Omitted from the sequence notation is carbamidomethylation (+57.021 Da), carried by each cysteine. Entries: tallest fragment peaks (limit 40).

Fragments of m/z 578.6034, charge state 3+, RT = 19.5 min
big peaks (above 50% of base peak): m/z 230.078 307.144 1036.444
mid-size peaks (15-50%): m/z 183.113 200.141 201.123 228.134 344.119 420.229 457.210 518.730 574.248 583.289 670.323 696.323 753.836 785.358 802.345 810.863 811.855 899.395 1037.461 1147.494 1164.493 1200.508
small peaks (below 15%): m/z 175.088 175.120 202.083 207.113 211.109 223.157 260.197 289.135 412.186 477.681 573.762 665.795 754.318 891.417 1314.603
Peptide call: INDNIQHNDSYLCK
Confidence in the match: almost certain
Calculated mass: 1732.7839 Da
Error: +2.6 ppm
Share of listed intensity explained: 74%
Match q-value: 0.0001
Order not fixed by the main ion series: C13-K14
Identified fragments:
a2	200.14
int. ND-CO	202.08
b2-NH3	211.11
b2	228.13
int. ND	230.08
y2-H2O	289.14
y2	307.14
int. NDN	344.12
y3	420.23
b4	457.21
y8 2+	518.73
y9-H2O 2+	573.76
y9-NH3 2+	574.25
y4	583.29
y5	670.32
y11 2+	696.32
y12 2+	753.84
y6	785.36
y13-NH3 2+	802.35
y13 2+	810.86
y7	899.40
y8	1036.44
y9-NH3	1147.49
y9	1164.49

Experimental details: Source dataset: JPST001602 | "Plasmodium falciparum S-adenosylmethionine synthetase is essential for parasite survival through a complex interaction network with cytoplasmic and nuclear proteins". Sample details: organism: Plasmodium falciparum; strain: NF54; extract: streptavidin pull-down of biotinylated proteins; method: nanoLC-MS/MS Orbitrap Exploris 480 DDA positive mode. Digest: trypsin. How were the ions fragmented? By HCD.